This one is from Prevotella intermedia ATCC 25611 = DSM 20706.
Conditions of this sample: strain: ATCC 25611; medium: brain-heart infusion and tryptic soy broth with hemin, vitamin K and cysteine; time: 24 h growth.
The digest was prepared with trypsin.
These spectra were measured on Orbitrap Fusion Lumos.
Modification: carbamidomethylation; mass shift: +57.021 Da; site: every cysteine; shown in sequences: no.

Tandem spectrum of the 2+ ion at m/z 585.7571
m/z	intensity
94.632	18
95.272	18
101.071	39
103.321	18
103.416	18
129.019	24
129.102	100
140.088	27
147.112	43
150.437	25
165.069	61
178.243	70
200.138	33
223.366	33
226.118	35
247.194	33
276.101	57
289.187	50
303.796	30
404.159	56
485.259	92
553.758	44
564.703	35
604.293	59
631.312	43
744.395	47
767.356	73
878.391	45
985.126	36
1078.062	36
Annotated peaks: 129.10 [y1-H2O+]; 767.36 [y7+]; 604.29 [y6+]; 276.10 [b2+]; 404.16 [b3+]; 289.19 [y3+]; 878.39 [y8-NH3+]; 553.76 [p-CH4SO++]; 147.11 [y1+]; 101.07 [imm. Q]; 200.14 [y2-H2O+]
Match: M[Oxidation]QQYAEDAAK
ID confidence: very high, 99%
Formula: C48H75N13O19S
Calculated monoisotopic mass: 1169.5023 Da
Precursor error: -2.3 ppm
Intensity explained: 46%
Order not shown by the fragments: M1-Q2, A5-D7